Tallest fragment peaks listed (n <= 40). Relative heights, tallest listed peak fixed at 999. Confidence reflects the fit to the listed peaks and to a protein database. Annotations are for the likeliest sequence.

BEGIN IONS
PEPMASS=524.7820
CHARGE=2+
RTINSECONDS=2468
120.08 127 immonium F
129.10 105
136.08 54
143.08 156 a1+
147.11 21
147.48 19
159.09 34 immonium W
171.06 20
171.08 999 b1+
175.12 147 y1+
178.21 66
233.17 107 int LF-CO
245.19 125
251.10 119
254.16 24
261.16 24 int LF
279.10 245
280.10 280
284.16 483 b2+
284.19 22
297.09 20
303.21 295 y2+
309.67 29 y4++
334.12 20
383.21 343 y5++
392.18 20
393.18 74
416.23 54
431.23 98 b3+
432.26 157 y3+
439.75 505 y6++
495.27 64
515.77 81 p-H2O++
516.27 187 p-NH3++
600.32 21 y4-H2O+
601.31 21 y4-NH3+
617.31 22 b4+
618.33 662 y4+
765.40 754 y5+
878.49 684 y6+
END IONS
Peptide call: (+42.01)-QLFWEKR
Certainty: fairly high, 90%
Lower-ranked matches: none in contention
Mods: acetylation on the N-terminus | Chemical formula: C50H73N13O12 | Precursor mass error: -0.7 ppm | Neutral mass: 1047.549 Da

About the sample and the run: Sample details: run type: standard; material: synthetic tryptic peptide pool. Spectra were acquired by HCD fragmentation; the instrument was Orbitrap Fusion ETD. Sample: chemically synthesised peptides.